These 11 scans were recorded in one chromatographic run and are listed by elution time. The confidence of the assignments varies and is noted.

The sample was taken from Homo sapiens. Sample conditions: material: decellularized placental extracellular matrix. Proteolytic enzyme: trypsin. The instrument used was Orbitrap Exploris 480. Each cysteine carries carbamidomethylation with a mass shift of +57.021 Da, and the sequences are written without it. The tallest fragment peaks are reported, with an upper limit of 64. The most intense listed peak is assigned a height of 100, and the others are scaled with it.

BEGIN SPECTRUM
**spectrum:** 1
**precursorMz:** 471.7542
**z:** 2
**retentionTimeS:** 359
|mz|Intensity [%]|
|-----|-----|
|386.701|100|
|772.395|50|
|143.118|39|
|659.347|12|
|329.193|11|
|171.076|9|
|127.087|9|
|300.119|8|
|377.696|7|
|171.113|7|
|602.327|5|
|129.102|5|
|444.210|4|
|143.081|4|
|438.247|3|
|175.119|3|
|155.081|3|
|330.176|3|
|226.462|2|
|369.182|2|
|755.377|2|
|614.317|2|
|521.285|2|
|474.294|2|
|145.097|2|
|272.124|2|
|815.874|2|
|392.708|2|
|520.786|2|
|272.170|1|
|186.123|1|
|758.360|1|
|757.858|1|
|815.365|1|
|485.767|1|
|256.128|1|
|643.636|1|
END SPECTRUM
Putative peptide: GLAGDKEPR (weak, 55%)
Peaks accounted for: 143.118 a2; 171.113 b2; 175.119 y1; 272.170 y2; 377.696 y7-H2O^2+; 386.701 y7^2+; 772.395 y7

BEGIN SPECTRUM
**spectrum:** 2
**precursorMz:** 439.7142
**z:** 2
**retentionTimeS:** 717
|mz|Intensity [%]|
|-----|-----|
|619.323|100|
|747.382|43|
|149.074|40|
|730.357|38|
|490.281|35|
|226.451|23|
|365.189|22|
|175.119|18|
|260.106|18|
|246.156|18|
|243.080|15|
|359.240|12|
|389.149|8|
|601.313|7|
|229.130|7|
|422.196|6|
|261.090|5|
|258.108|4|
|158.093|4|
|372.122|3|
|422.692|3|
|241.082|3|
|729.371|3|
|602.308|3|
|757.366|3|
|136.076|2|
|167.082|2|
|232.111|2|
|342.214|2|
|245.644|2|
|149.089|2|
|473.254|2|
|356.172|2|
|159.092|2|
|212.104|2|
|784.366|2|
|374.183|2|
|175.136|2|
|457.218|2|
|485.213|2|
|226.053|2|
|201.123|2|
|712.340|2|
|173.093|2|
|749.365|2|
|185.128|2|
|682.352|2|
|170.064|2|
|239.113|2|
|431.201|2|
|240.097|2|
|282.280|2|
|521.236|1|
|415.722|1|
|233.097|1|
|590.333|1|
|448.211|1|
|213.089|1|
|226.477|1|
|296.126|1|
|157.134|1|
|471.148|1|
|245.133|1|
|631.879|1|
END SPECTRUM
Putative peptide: MQEMIAR (very strong, 99%)
Molecular formula: C35H63N11O11S2 | Share of listed intensity explained: 74% | Bonds covered: 6 of 6 | Protein: Septin-2 (SEPTIN2, Q15019)
Peaks accounted for: 157.134 int IA-CO; 158.093 y1-NH3; 175.119 y1; 185.128 int IA; 229.130 y2-NH3; 232.111 a2; 233.097 int EM-CO; 240.097 int QE-H2O; 243.080 b2-NH3; 245.133 int MI; 245.644 y4^2+; 246.156 y2; 258.108 int QE; 260.106 b2; 261.090 int EM; 342.214 y3-NH3; 359.240 y3; 365.189 y6-H2O^2+; 372.122 b3-NH3; 389.149 b3; 431.201 prec-NH3^2+; 473.254 y4-NH3; 490.281 y4; 601.313 y5-H2O; 619.323 y5; 729.371 y6-H2O; 730.357 y6-NH3; 747.382 y6

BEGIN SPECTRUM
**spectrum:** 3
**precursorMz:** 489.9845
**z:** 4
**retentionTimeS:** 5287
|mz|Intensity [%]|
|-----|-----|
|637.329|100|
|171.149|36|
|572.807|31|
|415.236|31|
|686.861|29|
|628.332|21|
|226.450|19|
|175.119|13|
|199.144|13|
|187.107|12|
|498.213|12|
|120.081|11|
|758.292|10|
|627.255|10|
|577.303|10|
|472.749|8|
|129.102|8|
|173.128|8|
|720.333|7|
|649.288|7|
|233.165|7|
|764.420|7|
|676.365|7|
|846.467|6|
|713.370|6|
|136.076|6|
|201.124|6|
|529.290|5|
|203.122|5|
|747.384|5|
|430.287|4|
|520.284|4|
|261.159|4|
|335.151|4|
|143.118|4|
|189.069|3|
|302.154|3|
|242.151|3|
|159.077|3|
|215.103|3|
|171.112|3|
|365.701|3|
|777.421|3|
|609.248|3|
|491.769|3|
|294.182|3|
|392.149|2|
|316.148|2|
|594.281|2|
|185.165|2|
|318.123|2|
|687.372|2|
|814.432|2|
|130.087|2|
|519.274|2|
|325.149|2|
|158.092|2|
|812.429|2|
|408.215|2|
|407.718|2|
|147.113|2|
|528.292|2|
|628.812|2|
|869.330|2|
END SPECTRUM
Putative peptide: IQKLESDVSAQMEYCR (strong, 90%)
Molecular formula: C81H133N23O29S2 | Share of listed intensity explained: 15% | Bonds covered: 7 of 15 | Protein: Fibrinogen beta chain (FGB, P02675)
Peaks accounted for: 136.076 immonium Y; 158.092 y1-NH3; 175.119 y1; 233.165 b4-H2O^2+; 242.151 b2; 318.123 y2-NH3; 335.151 y2; 407.718 b7^2+; 408.215 b7^2+ isotope; 491.769 b9-H2O^2+; 498.213 y3; 609.248 y4-H2O; 627.255 y4; 758.292 y5; 814.432 b7; 869.330 y6-NH3

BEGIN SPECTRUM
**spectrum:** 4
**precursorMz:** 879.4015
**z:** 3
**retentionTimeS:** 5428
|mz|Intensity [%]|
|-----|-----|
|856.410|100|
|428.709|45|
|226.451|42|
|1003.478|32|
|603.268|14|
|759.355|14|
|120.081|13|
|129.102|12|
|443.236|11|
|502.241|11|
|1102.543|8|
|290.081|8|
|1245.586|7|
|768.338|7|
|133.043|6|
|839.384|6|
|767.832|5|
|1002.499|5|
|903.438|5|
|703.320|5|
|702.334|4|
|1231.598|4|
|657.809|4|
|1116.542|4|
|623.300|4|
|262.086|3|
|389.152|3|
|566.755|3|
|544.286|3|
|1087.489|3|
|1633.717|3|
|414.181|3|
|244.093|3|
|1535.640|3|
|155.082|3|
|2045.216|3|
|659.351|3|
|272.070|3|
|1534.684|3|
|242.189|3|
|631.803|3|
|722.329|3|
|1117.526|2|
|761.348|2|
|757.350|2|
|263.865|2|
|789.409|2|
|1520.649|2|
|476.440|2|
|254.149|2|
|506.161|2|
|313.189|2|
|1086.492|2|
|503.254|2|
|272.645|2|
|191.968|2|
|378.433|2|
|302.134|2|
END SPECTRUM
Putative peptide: IKGVTCEDVNECEVFPGVCPNGR (very strong, 99%)
Molecular formula: C109H174N32O38S3 | Share of listed intensity explained: 76% | Bonds covered: 14 of 22 | Protein: Fibrillin-2 (FBN2, P35556)
Peaks accounted for: 120.081 immonium F; 133.043 immonium C(cam); 155.082 int PG; 242.189 b2; 244.093 int NE; 254.149 int PGV; 262.086 int TC; 272.070 int CE-H2O; 290.081 int CE; 302.134 y5^2+; 389.152 int CEV; 414.181 int PGVC; 428.709 y8^2+; 443.236 y4; 502.241 y9^2+; 603.268 y5; 623.300 b11^2+; 659.351 b6; 702.334 y6; 703.320 b12^2+; 759.355 y7; 767.832 b13^2+; 768.338 b13^2+ isotope; 839.384 y8-NH3; 856.410 y8; 903.438 b8; 1002.499 b9; 1003.478 y9; 1102.543 y10; 1116.542 b10; 1231.598 y11; 1245.586 b11; 1520.649 y13; 1633.717 b14

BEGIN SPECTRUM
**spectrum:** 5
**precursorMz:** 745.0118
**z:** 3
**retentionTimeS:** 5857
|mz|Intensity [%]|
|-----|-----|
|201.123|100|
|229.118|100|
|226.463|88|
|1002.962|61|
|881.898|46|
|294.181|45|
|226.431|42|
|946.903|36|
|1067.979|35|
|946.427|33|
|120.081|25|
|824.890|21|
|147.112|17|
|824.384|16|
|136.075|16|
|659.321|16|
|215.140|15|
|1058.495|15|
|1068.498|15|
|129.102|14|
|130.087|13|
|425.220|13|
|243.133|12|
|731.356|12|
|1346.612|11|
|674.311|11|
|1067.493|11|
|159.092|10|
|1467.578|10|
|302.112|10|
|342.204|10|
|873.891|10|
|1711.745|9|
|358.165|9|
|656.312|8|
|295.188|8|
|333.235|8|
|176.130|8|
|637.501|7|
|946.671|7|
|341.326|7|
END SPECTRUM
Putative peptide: VELEDWNGRTSTADYAMFK (very strong, 99%)
Molecular formula: C98H145N25O33S | Share of listed intensity explained: 67% | Bonds covered: 12 of 18 | Protein: Fibrinogen gamma chain (FGG, P02679)
Peaks accounted for: 120.081 immonium F; 129.102 y1-H2O; 130.087 y1-NH3; 136.075 immonium Y; 147.112 y1; 159.092 immonium W; 201.123 a2; 215.140 int EL-CO; 229.118 b2; 243.133 int EL; 294.181 y2; 302.112 int DW; 342.204 b3; 425.220 y3; 659.321 y5; 674.311 y12^2+; 731.356 y13^2+; 824.384 y14^2+; 824.890 y14^2+ isotope; 881.898 y15^2+; 946.427 y8; 1002.962 y17^2+; 1058.495 y18-H2O^2+; 1067.493 y18^2+

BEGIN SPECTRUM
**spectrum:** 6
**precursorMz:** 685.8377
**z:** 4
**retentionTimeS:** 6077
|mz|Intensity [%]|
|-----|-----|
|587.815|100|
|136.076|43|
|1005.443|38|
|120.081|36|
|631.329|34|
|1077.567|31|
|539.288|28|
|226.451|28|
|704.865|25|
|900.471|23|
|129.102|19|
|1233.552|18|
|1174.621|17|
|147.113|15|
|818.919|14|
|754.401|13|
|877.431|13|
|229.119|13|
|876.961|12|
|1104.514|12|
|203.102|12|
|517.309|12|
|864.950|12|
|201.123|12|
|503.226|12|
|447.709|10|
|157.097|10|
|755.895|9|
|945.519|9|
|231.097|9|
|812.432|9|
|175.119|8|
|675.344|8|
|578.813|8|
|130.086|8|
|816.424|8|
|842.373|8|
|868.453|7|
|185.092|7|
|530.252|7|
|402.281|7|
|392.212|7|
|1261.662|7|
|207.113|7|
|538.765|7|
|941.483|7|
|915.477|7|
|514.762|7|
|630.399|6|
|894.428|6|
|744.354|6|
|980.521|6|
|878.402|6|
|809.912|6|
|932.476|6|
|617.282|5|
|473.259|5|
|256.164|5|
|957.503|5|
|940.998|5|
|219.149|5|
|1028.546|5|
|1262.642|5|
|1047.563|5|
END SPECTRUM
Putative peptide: YGGLHFSDQVEVFSPPGSDRASFIK (strong, 90%)
Molecular formula: C125H182N32O38 | Share of listed intensity explained: 65% | Bonds covered: 10 of 24 | Protein: Collagen alpha-2(VI) chain (COL6A2, P12110)
Peaks accounted for: 120.081 immonium F; 129.102 y1-H2O; 130.086 y1-NH3; 136.076 immonium Y; 147.113 y1; 157.097 int SP-CO; 185.092 int SP; 201.123 int VE-CO; 229.119 int VE; 392.212 y11^3+; 503.226 b9^2+; 539.288 y10^2+; 578.813 y11-H2O^2+; 587.815 y11^2+; 617.282 b11^2+; 631.329 y12^2+; 704.865 y13^2+; 744.354 b7-H2O; 754.401 y14^2+; 809.912 y15-H2O^2+; 818.919 y15^2+; 868.453 y16^2+; 932.476 y17^2+; 980.521 y9; 1005.443 b9; 1077.567 y10; 1104.514 b10; 1174.621 y11; 1233.552 b11; 1261.662 y12

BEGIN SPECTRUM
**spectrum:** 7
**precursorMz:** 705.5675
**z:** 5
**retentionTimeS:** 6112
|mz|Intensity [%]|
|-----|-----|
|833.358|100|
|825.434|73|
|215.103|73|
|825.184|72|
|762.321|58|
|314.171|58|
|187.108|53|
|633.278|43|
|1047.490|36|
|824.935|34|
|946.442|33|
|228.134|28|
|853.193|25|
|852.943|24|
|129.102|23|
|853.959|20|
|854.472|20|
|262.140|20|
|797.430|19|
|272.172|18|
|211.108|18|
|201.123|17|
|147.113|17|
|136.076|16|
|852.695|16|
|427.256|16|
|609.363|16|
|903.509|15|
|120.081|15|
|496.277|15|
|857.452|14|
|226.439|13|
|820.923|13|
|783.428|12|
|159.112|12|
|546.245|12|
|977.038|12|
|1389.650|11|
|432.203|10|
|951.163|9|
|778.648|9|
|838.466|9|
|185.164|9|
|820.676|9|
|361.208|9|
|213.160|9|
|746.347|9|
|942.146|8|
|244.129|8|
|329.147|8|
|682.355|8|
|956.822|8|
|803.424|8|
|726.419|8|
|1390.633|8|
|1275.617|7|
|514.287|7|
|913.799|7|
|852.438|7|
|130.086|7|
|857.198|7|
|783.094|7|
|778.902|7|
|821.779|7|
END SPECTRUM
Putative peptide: VQSVDKQYNDGLSHFVISSVSPTRYELIVDK (strong, 90%)
Molecular formula: C157H247N41O51 | Share of listed intensity explained: 18% | Bonds covered: 9 of 30 | Protein: Laminin subunit alpha-4 (LAMA4, Q16363)
Peaks accounted for: 120.081 immonium F; 129.102 y1-H2O; 130.086 y1-NH3; 136.076 immonium Y; 147.113 y1; 211.108 b2-NH3; 228.134 b2; 244.129 y2-H2O; 262.140 y2; 361.208 y3; 783.094 y21^3+; 783.428 y21^3+ isotope; 797.430 y14^2+; 903.509 y16^2+; 913.799 y24^3+; 977.038 y17^2+
Further peaks fit a co-eluting peptide: DVVLSIVNDLTIAESNCPR, 3+, precursor 705.70. Ions: 215.103 b2; 272.172 y2; 314.171 b3; 427.256 b4; 432.203 y3; 514.287 b5; 546.245 y4; 633.278 y5; 762.321 y6; 833.358 y7; 946.442 y8; 1047.490 y9; 1389.650 y12

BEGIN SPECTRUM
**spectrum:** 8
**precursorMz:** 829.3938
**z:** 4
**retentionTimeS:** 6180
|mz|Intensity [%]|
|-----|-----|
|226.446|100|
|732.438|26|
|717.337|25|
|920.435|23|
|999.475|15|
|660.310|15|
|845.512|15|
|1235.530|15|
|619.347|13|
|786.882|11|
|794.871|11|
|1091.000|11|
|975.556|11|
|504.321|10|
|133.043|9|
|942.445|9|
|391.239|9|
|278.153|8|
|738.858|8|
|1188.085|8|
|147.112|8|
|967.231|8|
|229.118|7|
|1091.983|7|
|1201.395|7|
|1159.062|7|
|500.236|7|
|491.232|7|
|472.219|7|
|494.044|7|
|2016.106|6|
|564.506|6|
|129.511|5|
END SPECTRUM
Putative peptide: GYRGPEGPQGPP[Oxidation]GHQGPPGPDECEILDIIMK (weak, 55%); GYRGPEGPQGPPGHQGPP[Oxidation]GPDECEILDIIMK (very weak, 20%); GYRGPEGPQGPPGH[Oxidation]QGPPGPDECEILDIIMK (very weak, 10%)
Protein: Collagen alpha-1(VI) chain (COL6A1, P12109)
Peaks accounted for (best match): 133.043 immonium C(cam); 147.112 y1; 229.118 int LD; 278.153 y2; 391.239 y3; 491.232 b10-H2O^2+; 500.236 b10^2+; 504.321 y4; 619.347 y5; 660.310 b6; 717.337 b7; 732.438 y6; 794.871 b16^2+; 845.512 y7; 920.435 b19^2+; 942.445 b9; 999.475 b10; 1091.000 b22^2+; 1235.530 b24^2+

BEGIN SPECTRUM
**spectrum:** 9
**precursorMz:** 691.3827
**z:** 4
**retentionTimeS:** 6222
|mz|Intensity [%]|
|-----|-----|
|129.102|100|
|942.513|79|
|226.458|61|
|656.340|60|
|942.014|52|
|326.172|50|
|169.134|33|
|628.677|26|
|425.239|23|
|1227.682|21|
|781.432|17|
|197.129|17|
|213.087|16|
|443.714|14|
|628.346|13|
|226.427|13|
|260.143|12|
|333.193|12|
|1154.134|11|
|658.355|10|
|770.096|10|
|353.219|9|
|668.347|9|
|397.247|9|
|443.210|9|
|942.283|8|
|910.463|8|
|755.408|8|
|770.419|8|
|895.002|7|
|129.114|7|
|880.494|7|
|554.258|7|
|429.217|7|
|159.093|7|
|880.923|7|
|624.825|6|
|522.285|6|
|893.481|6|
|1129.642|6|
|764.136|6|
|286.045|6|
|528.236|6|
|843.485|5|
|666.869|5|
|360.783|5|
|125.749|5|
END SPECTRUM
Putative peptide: MKPVPDLVPGNFKSQLQKVPPEWK (strong, 90%)
Molecular formula: C129H204N32O33S | Share of listed intensity explained: 60% | Bonds covered: 9 of 23 | Protein: Fibrinogen alpha chain (FGA, P02671)
Peaks accounted for: 129.102 y1-H2O; 159.093 immonium W; 260.143 b2; 326.172 int PDL; 333.193 y2; 425.239 int VPDL; 628.346 y16^3+; 628.677 y16^3+ isotope; 656.340 y5; 668.347 b6; 755.408 y6; 781.432 b7; 880.494 b8; 893.481 y15^2+; 942.014 y16^2+; 942.513 y16^2+ isotope; 1154.134 y20^2+

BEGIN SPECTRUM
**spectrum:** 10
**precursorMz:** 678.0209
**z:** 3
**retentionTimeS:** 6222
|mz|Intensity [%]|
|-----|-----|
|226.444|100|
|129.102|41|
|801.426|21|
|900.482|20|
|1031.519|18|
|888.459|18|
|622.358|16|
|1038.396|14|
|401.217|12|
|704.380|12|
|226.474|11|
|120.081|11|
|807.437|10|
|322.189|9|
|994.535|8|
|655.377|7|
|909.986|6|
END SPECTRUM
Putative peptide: LRDLLSSDMISPPLGDFR (strong, 90%)
Molecular formula: C89H146N24O28S | Share of listed intensity explained: 36% | Bonds covered: 6 of 17 | Protein: Cdc42 effector protein 2 (CDC42EP2, O14613)
Peaks accounted for: 120.081 immonium F; 322.189 y2; 401.217 y7^2+; 704.380 y6; 801.426 y7; 888.459 y8; 900.482 b8; 1031.519 b9

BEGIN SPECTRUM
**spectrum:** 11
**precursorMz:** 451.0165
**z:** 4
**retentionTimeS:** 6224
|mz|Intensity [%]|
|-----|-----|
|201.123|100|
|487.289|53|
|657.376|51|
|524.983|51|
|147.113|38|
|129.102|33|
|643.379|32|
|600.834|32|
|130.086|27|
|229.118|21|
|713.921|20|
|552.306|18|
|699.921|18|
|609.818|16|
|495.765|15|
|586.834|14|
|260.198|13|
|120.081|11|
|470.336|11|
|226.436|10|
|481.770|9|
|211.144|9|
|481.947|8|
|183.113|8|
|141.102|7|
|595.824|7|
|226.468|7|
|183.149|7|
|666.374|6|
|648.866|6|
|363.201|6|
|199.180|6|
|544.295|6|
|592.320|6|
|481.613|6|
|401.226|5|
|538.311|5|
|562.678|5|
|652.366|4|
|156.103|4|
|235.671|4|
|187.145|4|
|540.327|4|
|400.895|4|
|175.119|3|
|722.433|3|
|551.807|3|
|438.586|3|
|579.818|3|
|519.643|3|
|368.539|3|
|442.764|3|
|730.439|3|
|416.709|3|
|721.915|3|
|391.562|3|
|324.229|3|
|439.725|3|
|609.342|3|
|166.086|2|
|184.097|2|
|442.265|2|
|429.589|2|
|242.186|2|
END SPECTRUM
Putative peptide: DLLPSRDRQHLPLIK (very strong, 99%)
Molecular formula: C80H137N25O22 | Share of listed intensity explained: 51% | Bonds covered: 8 of 14 | Protein: Fibrinogen alpha chain (FGA, P02671)
Peaks accounted for: 129.102 y1-H2O; 130.086 y1-NH3; 147.113 y1; 183.149 int LP-CO; 187.145 y3^2+; 201.123 a2; 211.144 int LP; 229.118 b2; 235.671 y4^2+; 242.186 y2-H2O; 260.198 y2; 324.229 int LLP; 470.336 y4; 487.289 y12^3+; 524.983 y13^3+; 562.678 y14^3+; 609.818 b10^2+; 721.915 y12-NH3^2+; 730.439 y12^2+